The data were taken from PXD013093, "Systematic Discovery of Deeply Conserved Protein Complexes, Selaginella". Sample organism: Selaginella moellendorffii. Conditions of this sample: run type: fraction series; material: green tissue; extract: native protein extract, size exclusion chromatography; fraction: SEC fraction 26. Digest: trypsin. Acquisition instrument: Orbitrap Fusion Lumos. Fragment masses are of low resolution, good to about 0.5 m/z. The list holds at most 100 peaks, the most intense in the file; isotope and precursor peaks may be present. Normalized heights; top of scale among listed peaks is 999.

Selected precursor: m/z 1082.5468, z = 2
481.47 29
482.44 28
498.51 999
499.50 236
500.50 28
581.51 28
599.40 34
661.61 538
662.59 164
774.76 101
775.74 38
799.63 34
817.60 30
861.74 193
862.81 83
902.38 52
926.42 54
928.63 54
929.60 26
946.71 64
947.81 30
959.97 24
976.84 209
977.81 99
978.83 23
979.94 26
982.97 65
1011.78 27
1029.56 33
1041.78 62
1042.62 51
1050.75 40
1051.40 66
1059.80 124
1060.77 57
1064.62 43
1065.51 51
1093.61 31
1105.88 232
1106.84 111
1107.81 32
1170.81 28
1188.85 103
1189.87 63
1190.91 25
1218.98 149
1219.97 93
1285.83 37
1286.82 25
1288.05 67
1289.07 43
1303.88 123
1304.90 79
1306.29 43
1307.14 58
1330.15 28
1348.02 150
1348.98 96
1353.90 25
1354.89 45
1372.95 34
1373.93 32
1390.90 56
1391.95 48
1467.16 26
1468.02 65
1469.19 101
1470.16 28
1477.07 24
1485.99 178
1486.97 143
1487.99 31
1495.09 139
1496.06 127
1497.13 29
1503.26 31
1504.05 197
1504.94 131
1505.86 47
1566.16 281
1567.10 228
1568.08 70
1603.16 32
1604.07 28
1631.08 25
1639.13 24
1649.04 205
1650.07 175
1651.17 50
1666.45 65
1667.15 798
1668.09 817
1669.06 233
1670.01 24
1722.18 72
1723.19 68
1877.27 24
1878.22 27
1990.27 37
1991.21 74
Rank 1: EALEGVAM(ox)ELEDSLYPLLR
Match confidence: 99%
Lower-ranked matches: none in contention
Modifications: oxidation on M8
Theoretical neutral mass: 2163.0769 Da
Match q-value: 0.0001
Measured neutral mass: 2163.079 Da
Order not fixed by the main ion series: E1-A2, G5-V6, P16-L17
What each peak is:
y4: 498.51
y4 isotope: 499.50
b6-H2O: 581.51
y5: 661.61
y5 isotope: 662.59
y6: 774.76
y6 isotope: 775.74
b8-H2O: 799.63
b8: 817.60
y7: 861.74
y7 isotope: 862.81
y16^2+: 926.42
b9-H2O: 928.63
b9-H2O isotope: 929.60
b9: 946.71
b9 isotope: 947.81
y8: 976.84
y8 isotope: 977.81
y17^2+: 982.97
b10-H2O: 1041.78
b10-H2O isotope: 1042.62
b10: 1059.80
b10 isotope: 1060.77
y9: 1105.88
y9 isotope: 1106.84
b11-H2O: 1170.81
b11: 1188.85
b11 isotope: 1189.87
y10: 1218.98
y10 isotope: 1219.97
b12-H2O: 1285.83
b12-H2O isotope: 1286.82
b12: 1303.88
b12 isotope: 1304.90
y11: 1348.02
y11 isotope: 1348.98
b13-H2O: 1372.95
b13-H2O isotope: 1373.93
b13: 1390.90
b13 isotope: 1391.95
y12-H2O: 1477.07
b14-H2O: 1485.99
b14-H2O isotope: 1486.97
y12: 1495.09
y12 isotope: 1496.06
b14: 1504.05
b14 isotope: 1504.94
y13: 1566.16
y13 isotope: 1567.10
b15-H2O: 1649.04
b15-H2O isotope: 1650.07
b15: 1667.15
b15 isotope: 1668.09
y15: 1722.18
y15 isotope: 1723.19
b17: 1877.27
b17 isotope: 1878.22
b18: 1990.27